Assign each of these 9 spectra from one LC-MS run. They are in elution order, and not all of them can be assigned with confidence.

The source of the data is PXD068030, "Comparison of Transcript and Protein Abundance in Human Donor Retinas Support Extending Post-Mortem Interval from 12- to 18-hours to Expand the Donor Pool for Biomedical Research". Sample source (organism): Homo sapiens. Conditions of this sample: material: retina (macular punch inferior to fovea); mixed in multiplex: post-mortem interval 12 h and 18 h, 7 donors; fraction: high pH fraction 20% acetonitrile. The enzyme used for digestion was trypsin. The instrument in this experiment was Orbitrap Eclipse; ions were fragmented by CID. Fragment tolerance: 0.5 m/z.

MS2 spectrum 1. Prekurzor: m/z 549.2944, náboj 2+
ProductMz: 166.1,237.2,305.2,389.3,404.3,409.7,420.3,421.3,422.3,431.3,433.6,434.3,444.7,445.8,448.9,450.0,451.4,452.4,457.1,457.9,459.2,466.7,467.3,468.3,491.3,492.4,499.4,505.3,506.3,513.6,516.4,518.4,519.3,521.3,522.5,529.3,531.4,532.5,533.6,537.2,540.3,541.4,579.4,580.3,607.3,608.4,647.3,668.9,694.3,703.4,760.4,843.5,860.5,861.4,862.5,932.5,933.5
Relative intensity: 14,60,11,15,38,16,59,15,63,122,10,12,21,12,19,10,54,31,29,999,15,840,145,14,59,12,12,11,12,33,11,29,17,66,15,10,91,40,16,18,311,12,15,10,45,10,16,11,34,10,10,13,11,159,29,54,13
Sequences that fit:
1. (+304.21)-VSPDGTAF (confidence 99%)
Mods: a TMTpro tag on the N-terminus
Monoisotopic mass: 1096.5725 Da
Annotation:
237.2 y2
404.3 b1
491.3 b2
492.4 b2 isotope
540.3 prec-H2O 2+
607.3 y6
608.4 y6 isotope
694.3 y7
861.4 b6
862.5 b6 isotope
932.5 b7
933.5 b7 isotope

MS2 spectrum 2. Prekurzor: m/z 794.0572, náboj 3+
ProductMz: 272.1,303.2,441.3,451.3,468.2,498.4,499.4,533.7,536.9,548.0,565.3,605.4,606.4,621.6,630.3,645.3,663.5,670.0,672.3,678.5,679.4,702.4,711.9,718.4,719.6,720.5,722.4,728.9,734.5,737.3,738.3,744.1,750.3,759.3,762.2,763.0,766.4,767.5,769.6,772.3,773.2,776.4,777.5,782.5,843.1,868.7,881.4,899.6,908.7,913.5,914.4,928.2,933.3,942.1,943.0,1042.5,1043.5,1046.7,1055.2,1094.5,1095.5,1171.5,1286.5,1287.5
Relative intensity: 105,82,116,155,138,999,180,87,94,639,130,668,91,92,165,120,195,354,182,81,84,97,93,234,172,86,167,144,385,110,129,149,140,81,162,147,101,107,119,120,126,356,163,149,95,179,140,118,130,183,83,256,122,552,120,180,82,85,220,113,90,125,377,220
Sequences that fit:
1. (+304.21)-YHIYNVN(+0.98)EENPGFPEPR (confidence 95%)
Mods: a TMTpro tag on the N-terminus and deamidation on N7
Monoisotopic mass: 2379.1456 Da
Annotation:
272.1 y2
303.2 b2 2+
441.3 b4 2+
468.2 b1
498.4 y4 or b5 2+
548.0 b6 2+
605.4 b2 or b7 2+
645.3 y5
670.0 b8 2+
702.4 y6
718.4 b3
734.5 b9 2+
750.3 y13 2+
782.5 b10-H2O 2+
868.7 b12 2+
881.4 b4
913.5 y8
914.4 y8 isotope
942.1 b13 2+
1042.5 y9
1043.5 y9 isotope
1055.2 b15 2+
1094.5 b6 or b16-H2O 2+
1171.5 y10
1286.5 y11
1287.5 y11 isotope

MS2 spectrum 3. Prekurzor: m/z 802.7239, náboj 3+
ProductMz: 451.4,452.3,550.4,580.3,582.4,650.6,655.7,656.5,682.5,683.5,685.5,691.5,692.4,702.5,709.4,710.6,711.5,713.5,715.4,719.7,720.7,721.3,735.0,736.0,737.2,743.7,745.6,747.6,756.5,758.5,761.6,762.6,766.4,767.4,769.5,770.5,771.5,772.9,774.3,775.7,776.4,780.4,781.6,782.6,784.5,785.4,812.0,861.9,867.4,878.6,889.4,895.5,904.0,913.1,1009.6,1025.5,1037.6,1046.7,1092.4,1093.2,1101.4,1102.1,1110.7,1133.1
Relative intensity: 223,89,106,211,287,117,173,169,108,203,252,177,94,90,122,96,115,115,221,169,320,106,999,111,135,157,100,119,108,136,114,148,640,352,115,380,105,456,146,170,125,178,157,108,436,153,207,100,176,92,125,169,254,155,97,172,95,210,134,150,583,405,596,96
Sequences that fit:
1. (+304.21)-AGFEWNEDGAGTTPSPGLQPA (confidence 90%)
Mods: a TMTpro tag on the N-terminus
Monoisotopic mass: 2405.1460 Da
Annotation:
580.3 b3
582.4 y6
691.5 b10 2+
709.4 b4
766.4 y8
767.4 y8 isotope
770.5 b12 2+
867.4 y9
895.5 b5
913.1 b15 2+
1025.5 y11
1046.7 b18 2+
1101.4 b19-H2O 2+
1110.7 b19 2+

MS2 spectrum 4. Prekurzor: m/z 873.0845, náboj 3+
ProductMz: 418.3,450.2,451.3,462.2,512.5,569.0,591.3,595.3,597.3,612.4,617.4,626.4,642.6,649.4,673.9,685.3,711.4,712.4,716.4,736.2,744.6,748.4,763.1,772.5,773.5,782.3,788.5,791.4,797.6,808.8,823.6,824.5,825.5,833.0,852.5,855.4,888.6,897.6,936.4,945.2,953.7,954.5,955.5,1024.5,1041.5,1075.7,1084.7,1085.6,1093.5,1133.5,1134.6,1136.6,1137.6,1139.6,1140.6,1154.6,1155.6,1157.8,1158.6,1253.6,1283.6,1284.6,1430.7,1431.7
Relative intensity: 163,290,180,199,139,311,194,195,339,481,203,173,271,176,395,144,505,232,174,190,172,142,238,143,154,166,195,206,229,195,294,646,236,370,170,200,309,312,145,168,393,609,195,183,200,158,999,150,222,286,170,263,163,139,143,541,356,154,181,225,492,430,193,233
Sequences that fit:
1. (+304.21)-ISDQDN(+0.98)DGTLNDAELNFFQR (confidence 95%)
Mods: a TMTpro tag on the N-terminus and deamidation on N6
Monoisotopic mass: 2616.2264 Da
Annotation:
418.3 b1
450.2 y3
597.3 y4
673.9 b10-H2O 2+
711.4 y5
712.4 y5 isotope
748.4 b4
763.1 y13 2+
788.5 b12-H2O 2+
797.6 b12 2+
824.5 y6
825.5 y6 isotope
833.0 b13 2+
888.6 b14-H2O 2+
897.6 b14 2+
953.7 y7 or b15 2+
1024.5 y8
1075.7 b17-H2O 2+
1084.7 b17 2+
1093.5 b7
1133.5 b8-NH3
1134.6 b8-NH3 isotope
1139.6 y9
1253.6 y10

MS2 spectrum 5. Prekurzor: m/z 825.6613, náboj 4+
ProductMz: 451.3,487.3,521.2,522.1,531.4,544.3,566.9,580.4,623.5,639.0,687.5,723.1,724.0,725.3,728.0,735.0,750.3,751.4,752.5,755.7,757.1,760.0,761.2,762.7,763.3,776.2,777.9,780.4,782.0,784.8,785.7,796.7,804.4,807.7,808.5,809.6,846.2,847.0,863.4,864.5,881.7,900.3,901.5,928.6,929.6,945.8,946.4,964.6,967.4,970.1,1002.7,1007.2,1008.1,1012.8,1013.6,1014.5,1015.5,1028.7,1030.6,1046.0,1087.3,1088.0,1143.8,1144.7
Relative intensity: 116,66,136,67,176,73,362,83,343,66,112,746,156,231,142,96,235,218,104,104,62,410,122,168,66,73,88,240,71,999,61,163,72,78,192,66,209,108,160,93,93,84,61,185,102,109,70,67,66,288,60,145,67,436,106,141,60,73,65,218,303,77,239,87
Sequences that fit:
1. (+304.21)-DLEAADAAALQAGNGEEEILPHC(+57.02)NLQVF (confidence 60%)
Annotation:
566.9 b9 2+
623.5 b10 2+
723.1 b12 2+
763.3 y6-NH3
780.4 y6
804.4 b5
808.5 b14 2+
900.3 y15 2+ or y7-NH3
928.6 y16 2+
1014.5 y8
1015.5 y8 isotope
1030.6 b18 2+
1087.3 b19 2+
1143.8 b20 2+

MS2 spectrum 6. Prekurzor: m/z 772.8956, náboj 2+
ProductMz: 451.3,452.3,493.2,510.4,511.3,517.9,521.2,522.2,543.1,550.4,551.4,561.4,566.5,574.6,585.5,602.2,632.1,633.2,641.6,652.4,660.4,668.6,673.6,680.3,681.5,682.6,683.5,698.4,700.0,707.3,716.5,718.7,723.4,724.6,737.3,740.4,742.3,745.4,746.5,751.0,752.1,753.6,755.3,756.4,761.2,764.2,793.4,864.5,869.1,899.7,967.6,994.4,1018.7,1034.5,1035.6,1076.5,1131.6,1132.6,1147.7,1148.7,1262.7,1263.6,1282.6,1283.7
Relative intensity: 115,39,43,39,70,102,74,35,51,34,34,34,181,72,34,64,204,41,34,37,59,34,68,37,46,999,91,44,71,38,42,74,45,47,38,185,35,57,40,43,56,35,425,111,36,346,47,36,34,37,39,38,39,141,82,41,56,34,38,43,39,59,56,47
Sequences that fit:
1. (+304.21)-DMLEAGILDTY (confidence 75%)
Annotation:
493.2 y4-H2O
511.3 y4
681.5 y6
764.2 prec-H2O 2+
793.4 b4
864.5 b5
994.4 y9
1034.5 b7
1035.6 b7 isotope
1147.7 b8
1262.7 b9

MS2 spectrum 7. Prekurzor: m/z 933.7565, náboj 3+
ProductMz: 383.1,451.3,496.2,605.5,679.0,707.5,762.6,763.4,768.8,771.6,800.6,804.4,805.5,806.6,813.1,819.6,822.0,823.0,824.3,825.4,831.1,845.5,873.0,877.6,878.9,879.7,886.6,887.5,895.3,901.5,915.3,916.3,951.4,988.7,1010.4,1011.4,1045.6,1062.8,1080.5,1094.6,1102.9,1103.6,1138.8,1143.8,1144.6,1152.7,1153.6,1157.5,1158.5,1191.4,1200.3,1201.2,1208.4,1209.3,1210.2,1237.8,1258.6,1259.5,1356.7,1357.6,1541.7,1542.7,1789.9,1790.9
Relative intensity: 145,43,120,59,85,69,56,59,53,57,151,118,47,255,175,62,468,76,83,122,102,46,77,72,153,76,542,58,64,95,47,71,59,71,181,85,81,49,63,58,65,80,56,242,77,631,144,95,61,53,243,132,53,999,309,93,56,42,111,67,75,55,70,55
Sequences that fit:
1. (+304.21)-AENGQFEEFGQTFGENDVIGC(+57.02)F (confidence 99%)
Mods: a TMTpro tag on the N-terminus and carbamidomethylation on C21
Monoisotopic mass: 2798.2455 Da
Annotation:
383.1 y3
496.2 y4
679.0 b9 2+
771.6 b11 2+
804.4 b5
805.5 b5 isotope
813.1 b12-H2O 2+
822.0 b12 2+
824.3 y7
886.6 b13-H2O 2+
951.4 b6
1010.4 y9
1011.4 y9 isotope
1045.6 b16 2+
1080.5 b7
1102.9 b17 2+
1152.7 b18 2+
1157.5 y10
1158.5 y10 isotope
1200.3 b19-H2O 2+
1209.3 b19 2+
1237.8 b20 2+
1258.6 y11
1259.5 y11 isotope
1356.7 b9
1357.6 b9 isotope
1541.7 b11
1542.7 b11 isotope
1789.9 b13
1790.9 b13 isotope

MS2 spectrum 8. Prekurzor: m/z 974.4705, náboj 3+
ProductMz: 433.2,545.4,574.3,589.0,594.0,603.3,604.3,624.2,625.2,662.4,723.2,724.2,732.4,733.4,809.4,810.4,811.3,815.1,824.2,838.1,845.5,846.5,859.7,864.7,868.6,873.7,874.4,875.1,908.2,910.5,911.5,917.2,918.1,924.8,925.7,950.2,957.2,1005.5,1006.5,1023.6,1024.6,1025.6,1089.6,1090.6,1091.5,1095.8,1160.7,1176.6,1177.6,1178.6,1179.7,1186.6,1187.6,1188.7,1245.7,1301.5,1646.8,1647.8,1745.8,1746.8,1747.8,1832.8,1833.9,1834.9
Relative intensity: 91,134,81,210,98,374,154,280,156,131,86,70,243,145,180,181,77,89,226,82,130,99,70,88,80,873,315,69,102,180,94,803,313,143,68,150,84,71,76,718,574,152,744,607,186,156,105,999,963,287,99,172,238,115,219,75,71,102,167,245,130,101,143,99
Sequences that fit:
1. (+304.21)-DLEFTIYDDDDVSPFLEGLEER (confidence 99%)
Mods: a TMTpro tag on the N-terminus
Monoisotopic mass: 2920.3827 Da
Annotation:
433.2 y3
545.4 y9 2+
589.0 y10 2+
594.0 b7 2+
603.3 y5
604.3 y5 isotope
662.4 b3
732.4 y6
733.4 y6 isotope
809.4 b4
815.1 b11-H2O 2+
824.2 b11 2+
845.5 y7
859.7 y15-H2O 2+
864.7 b12-H2O 2+
868.6 y15 2+
873.7 b12 2+
908.2 b13-H2O 2+
910.5 b5
911.5 b5 isotope
917.2 b13 2+
950.2 y16 2+
1005.5 b6-H2O
1023.6 b6
1024.6 b6 isotope
1089.6 y9
1090.6 y9 isotope
1095.8 b16 2+
1176.6 y10
1186.6 b7
1646.8 b11
1745.8 b12
1832.8 b13

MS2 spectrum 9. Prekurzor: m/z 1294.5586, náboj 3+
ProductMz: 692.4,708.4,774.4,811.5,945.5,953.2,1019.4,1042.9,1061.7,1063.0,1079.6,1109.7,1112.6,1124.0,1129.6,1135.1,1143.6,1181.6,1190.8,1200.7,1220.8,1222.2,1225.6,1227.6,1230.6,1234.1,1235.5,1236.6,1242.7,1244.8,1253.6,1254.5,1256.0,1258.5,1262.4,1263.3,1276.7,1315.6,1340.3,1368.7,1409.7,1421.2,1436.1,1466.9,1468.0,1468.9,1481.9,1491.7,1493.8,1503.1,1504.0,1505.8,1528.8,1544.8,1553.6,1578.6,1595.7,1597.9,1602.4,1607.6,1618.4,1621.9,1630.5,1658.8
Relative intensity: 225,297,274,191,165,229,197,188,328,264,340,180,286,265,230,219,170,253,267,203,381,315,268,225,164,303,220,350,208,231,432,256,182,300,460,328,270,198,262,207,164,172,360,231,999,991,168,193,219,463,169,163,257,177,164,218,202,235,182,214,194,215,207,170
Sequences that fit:
1. (+304.21)-NVEMVEGDQGQMC(+57.02)IN(+0.98)M(+15.99)EWGAFGDNGC(+57.02)LDDIR (confidence 20%)
2. (+304.21)-NVEMVEGDQGQM(+15.99)C(+57.02)IN(+0.98)MEWGAFGDNGC(+57.02)LDDIR (confidence 15%)
3. (+304.21)-NVEMVEGDQGQM(+15.99)C(+57.02)INMEWGAFGDN(+0.98)GC(+57.02)LDDIR (confidence 5%)
4. (+304.21)-NVEM(+15.99)VEGDQGQMC(+57.02)IN(+0.98)MEWGAFGDNGC(+57.02)LDDIR (confidence 5%)
The peaks do not settle the modification site.
Annotation for the first candidate:
774.4 y6-NH3
945.5 y8-NH3
1079.6 b16 2+
1135.1 b17-H2O 2+
1409.7 y13
1491.7 b11
1503.1 y26 2+
1578.6 y14-NH3
1595.7 y14
1618.4 y28 2+